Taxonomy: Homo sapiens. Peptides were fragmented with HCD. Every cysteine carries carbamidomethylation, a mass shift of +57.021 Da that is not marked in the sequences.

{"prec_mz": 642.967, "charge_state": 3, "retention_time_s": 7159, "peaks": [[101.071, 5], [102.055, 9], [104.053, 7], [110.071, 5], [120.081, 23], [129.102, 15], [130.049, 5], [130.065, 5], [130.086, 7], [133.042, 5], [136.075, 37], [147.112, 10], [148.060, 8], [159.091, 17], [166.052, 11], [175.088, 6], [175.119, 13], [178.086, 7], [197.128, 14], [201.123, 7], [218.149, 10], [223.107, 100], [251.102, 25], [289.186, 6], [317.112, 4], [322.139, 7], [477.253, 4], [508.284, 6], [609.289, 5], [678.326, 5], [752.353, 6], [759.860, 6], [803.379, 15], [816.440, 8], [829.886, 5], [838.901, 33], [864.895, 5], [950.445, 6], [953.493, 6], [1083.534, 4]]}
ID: SYASYCIEHGDLELAAK (0.99)
Modifications: only the fixed ones | Chemical formula: C84H127N21O29S | Theoretical neutral mass: 1925.8829 Da | Order not fixed by the main ion series: S1-Y2, C6-E8, G10-L14
Peak identities: [(223.107, "a2"), (136.075, "Imm-Y"), (838.901, "y15++"), (251.102, "b2"), (129.102, "y1-H2O"), (803.379, "y14++"), (218.149, "y2"), (147.112, "y1"), (102.055, "Imm-E"), (816.440, "y8"), (322.139, "b3"), (130.086, "y1-NH3"), (201.123, "y2-NH3"), (759.860, "y13++"), (953.493, "y9"), (289.186, "y3"), (678.326, "y12++"), (110.071, "Imm-H"), (829.886, "y15-H2O++"), (133.042, "Imm-C(cam)"), (477.253, "y9++")]